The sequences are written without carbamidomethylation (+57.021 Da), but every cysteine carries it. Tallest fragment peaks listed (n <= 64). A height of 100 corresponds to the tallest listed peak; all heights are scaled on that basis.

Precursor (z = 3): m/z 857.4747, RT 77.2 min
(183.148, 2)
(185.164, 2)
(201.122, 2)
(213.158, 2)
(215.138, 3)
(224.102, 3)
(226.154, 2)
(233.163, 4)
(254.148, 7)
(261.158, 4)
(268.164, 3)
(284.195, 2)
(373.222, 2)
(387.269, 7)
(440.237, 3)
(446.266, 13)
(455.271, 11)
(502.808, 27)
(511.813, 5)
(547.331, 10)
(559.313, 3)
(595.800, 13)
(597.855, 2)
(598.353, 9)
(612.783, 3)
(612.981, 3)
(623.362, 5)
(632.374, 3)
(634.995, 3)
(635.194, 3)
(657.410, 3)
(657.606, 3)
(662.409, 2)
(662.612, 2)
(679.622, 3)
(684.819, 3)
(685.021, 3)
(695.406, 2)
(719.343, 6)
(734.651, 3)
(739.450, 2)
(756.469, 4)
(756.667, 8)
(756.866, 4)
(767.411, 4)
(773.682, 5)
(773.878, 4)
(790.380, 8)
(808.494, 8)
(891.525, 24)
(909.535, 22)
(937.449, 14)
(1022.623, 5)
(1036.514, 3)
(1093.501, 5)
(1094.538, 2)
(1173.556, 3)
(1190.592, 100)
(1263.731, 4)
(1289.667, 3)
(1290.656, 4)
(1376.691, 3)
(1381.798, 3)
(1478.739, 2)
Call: GLIKADPLTLATSVPGVFACGDIVR
Est. probability: 0.99
Modifications: only the fixed ones | Molecular formula: C115H192N30O34S | Calculated mass: 2569.3938 Da | Bonds covered: 16 of 24 | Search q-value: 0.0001 | Measured neutral mass: 2569.402 Da
Peaks accounted for: y3 (387.269), y5 (559.313), y6 (719.343), y7 (790.380), y8 (937.449), y9 (1036.514), y11 (1190.592), y11^2+ (595.800), y12 (1289.667), y13 (1376.691), b3 (284.195), b6 (598.353), b7 (695.406), b8 (808.494), b9 (909.535), b9^2+ (455.271), b10 (1022.623), b10^2+ (511.813), b11^2+ (547.331), b12^2+ (597.855), y11-NH3 (1173.556), b5-H2O^2+ (233.163), b9-H2O (891.525), b9-H2O^2+ (446.266), b10-H2O^2+ (502.808), b13-H2O (1263.731), internal IV-CO (185.164), internal IV (213.158), internal LT (215.138), internal VPG (254.148)

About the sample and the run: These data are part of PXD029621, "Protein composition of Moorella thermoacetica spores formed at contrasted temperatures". The sample under study is from Moorella thermoacetica ATCC 39073. The sample: strain: ATCC 39073; material: spores; treatment: sporulation at 55 °C; medium: meat liver agar; extract: total spore protein extract. The digestion used trypsin. Which instrument and fragmentation? Exactive Plus and HCD.